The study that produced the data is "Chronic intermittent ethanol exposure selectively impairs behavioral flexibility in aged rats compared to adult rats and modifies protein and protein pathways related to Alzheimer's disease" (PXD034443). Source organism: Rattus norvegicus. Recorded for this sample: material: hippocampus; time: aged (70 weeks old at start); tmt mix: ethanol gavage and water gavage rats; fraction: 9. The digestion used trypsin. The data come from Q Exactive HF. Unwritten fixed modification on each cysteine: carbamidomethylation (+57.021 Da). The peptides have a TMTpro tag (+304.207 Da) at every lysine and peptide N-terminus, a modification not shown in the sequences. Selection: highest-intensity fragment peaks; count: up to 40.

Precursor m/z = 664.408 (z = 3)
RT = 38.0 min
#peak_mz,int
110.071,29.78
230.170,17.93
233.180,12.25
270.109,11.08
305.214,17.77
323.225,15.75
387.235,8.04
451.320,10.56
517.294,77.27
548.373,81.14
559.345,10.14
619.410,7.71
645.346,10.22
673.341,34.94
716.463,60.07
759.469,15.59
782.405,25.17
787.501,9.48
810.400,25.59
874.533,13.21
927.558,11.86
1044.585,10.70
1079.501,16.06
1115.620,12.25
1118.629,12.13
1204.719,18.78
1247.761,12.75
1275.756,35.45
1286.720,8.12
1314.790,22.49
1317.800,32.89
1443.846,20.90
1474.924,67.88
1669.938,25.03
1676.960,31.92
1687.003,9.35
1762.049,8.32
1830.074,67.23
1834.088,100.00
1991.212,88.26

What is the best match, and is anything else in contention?
PDPAKSAPAPK
Match confidence: near certain

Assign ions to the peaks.
305.21 intact tag; 451.32 y1; 517.29 b2; 548.37 y2; 559.35 b5^2; 619.41 y3; 716.46 y4; 759.47 int PAKSA; 787.50 y5; 874.53 y6; 1204.72 b6; 1247.76 a7; 1275.76 b7; 1443.85 b9; 1474.92 y9; 1991.21 p